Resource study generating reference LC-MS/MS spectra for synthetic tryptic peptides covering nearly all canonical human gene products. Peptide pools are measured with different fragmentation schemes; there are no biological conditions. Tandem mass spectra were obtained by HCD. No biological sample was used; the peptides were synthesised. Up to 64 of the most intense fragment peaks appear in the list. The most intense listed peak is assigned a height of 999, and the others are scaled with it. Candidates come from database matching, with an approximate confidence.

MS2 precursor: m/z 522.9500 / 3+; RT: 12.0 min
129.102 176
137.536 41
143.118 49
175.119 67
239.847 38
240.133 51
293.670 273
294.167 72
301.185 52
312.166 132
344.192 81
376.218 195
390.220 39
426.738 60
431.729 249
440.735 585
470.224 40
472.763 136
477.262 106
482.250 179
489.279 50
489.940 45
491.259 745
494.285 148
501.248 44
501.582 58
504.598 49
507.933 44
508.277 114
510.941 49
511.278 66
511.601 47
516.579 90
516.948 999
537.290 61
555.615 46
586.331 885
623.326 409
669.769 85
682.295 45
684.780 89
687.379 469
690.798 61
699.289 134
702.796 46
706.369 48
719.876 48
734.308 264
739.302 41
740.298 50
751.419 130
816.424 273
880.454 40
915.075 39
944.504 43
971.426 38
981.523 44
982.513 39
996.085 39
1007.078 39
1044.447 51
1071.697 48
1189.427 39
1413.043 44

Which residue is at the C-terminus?
R (arginine).

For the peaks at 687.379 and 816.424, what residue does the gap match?
The separation is 129.045, consistent with glutamate (E) at residue mass 129.043.

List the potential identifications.
RHSIEKETPTNVR [0.99]

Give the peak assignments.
[(175.119, "y1"), (293.670, "y5++"), (294.167, "b2"), (312.166, "b5++"), (344.192, "y6++"), (376.218, "b6++"), (431.729, "b7-H2O++"), (440.735, "b7++"), (472.763, "y8++"), (477.262, "b4-NH3"), (482.250, "b8-H2O++"), (489.279, "y4"), (491.259, "b8++"), (494.285, "b4"), (516.948, "parent-H2O+++"), (537.290, "y9++"), (586.331, "y5"), (623.326, "b5"), (687.379, "y6"), (751.419, "b6"), (816.424, "y7"), (880.454, "b7"), (944.504, "y8"), (981.523, "b8")]

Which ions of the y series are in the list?
y1, y4, y5, y6, y7, y8 and y9.